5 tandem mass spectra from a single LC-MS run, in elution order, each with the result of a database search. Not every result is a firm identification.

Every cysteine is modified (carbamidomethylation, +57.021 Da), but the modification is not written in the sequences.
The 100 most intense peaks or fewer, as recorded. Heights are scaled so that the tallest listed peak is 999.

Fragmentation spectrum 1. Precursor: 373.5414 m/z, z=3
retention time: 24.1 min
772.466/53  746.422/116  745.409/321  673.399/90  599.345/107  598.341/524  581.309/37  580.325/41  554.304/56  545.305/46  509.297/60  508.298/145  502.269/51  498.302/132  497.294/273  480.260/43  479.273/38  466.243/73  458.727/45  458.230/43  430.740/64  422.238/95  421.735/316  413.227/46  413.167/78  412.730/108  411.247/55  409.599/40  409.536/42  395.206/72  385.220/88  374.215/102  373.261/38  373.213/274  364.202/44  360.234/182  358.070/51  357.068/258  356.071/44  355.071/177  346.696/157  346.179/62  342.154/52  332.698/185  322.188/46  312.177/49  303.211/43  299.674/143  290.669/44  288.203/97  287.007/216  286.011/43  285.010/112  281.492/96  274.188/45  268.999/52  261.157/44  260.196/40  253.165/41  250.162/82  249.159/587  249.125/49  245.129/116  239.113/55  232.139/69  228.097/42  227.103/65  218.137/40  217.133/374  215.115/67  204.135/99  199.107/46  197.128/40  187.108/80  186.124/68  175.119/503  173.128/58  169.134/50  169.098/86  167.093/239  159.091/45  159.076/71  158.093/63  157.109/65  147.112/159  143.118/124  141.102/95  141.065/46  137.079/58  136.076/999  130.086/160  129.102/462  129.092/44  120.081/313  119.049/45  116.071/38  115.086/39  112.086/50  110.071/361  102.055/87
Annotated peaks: y_1 = 175.12 | y_2 = 303.21 | y_3 = 360.23 | y_4 = 497.29 | y_5 = 598.34 | y_5^2 = 299.67 | y_6 = 745.41 | y_7^2 = 421.74 | y_7^3 = 281.49 | y_1-H2O = 157.11 | y_1-NH3 = 158.09 | y_5-H2O = 580.33 | y_5-NH3 = 581.31 | y_5-H2O^2 = 290.67 | y_6-H2O^2 = 364.20 | y_7-H2O^2 = 412.73 | a_2 = 249.16 | internal-GK = 186.12 | internal-PF-CO = 217.13 | internal-TH = 239.11 | internal-PF = 245.13 | internal-FT = 249.13 | imm. H = 110.07 | imm. R-NH3 = 112.09 | imm. F = 120.08 | imm. Y = 136.08 | imm. Y+i = 137.08 | internal-PF-CO+i = 218.14 | a_2+i = 250.16 | y_7-H2O^2+i = 413.23 | y_7^2+i = 422.24 | y_5+i = 599.35
Possible sequences: {"YIPFTHGKR": 0.98}
Mods: none
Share of listed intensity explained: 51%
Observed mass: 1117.602 Da
Order not fixed by the main ion series: Y1-I2

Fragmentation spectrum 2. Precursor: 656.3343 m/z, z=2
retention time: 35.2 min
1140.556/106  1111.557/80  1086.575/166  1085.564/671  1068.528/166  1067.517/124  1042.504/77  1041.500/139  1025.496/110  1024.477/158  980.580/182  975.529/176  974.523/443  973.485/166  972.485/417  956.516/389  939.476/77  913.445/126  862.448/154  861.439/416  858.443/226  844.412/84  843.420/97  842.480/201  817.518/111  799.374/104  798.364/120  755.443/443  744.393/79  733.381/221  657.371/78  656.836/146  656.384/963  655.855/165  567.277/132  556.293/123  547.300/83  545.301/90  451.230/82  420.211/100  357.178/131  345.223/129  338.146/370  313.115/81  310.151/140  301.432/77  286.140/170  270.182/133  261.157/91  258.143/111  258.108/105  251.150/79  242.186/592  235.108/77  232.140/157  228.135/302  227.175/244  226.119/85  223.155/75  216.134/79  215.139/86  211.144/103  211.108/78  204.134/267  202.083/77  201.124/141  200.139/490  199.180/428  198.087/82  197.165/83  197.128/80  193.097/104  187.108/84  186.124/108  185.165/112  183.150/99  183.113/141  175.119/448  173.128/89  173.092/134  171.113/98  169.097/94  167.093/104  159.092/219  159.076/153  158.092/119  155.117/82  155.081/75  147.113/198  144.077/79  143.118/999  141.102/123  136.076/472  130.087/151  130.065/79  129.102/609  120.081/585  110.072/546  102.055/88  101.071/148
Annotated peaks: none made
Possible sequences: no confident match
Observed mass: 1310.654 Da

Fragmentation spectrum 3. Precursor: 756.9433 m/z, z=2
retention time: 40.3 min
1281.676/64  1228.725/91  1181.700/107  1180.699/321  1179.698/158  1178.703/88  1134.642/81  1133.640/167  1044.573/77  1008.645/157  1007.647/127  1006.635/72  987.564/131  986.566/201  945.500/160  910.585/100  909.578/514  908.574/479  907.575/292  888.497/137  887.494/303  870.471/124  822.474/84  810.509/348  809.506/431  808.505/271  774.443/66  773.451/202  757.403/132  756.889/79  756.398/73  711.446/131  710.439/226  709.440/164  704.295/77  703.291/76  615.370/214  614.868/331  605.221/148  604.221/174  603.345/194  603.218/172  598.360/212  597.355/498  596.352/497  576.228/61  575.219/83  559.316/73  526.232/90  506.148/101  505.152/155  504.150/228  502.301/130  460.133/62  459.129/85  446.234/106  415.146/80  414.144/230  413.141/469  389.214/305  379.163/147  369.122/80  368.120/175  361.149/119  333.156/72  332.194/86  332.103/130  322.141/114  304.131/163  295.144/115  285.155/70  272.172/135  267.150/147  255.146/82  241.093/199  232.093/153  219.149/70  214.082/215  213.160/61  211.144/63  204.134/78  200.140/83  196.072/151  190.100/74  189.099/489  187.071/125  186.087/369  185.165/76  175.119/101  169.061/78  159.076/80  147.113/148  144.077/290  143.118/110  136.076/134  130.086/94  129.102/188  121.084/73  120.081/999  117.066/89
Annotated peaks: y_1 = 147.11 | y_7 = 822.47 | y_11 = 1228.73 | y_11^2 = 614.87 | b_2 = 186.09 | b_3 = 285.16 | y_1-H2O = 129.10 | y_1-NH3 = 130.09 | y_5-NH3 = 603.35 | b_2-NH3 = 169.06 | b_3-H2O = 267.15 | b_8-H2O = 774.44 | imm. F = 120.08 | imm. F+i = 121.08 | y_11^2+i = 615.37
Possible sequences: {"GQVPPLVTTNFLVK": 0.60}
Observed mass: 1511.872 Da

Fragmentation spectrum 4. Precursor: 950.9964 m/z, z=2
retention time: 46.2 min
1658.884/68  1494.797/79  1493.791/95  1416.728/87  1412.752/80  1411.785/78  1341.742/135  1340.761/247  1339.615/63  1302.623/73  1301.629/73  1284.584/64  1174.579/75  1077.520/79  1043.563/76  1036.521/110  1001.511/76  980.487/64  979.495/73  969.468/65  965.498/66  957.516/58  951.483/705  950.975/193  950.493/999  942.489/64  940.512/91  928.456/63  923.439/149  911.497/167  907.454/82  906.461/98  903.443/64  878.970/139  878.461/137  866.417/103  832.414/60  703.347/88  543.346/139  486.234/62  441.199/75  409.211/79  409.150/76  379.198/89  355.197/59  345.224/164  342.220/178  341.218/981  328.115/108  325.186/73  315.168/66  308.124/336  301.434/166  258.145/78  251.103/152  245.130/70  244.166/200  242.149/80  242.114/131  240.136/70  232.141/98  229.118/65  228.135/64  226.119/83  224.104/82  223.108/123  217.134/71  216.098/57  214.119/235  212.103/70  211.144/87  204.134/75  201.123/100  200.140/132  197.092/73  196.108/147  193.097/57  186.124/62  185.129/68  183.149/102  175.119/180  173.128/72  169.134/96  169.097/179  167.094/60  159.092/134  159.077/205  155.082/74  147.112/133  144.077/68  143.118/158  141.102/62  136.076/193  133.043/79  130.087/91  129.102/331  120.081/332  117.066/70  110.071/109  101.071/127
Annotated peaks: none made
Possible sequences: unidentified
Observed mass: 1899.978 Da

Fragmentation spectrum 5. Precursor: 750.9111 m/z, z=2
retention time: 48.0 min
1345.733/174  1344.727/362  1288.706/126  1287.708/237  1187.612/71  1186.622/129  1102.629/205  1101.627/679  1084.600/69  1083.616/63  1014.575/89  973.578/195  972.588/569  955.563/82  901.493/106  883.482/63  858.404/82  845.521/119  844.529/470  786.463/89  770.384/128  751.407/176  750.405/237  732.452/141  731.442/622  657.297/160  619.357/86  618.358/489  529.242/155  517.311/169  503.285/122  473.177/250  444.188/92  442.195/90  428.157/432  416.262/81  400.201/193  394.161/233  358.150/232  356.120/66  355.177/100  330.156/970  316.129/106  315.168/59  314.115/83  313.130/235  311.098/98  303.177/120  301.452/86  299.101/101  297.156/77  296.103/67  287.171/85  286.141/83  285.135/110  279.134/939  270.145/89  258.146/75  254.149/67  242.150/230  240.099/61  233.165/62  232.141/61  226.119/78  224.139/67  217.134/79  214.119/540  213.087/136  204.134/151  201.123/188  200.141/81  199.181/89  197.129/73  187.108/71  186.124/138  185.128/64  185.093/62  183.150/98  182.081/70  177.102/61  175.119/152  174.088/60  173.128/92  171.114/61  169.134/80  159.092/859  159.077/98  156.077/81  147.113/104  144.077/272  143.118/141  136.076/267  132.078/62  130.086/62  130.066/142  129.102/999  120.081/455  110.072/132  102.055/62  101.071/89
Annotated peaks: none made
Possible sequences: unknown
Observed mass: 1499.808 Da

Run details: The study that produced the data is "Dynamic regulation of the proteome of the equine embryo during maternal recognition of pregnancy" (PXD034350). Sample species: Equus caballus. Sample details: material: embryo (conceptus). The enzyme used for digestion was trypsin. Run on Q Exactive HF, fragmented with HCD.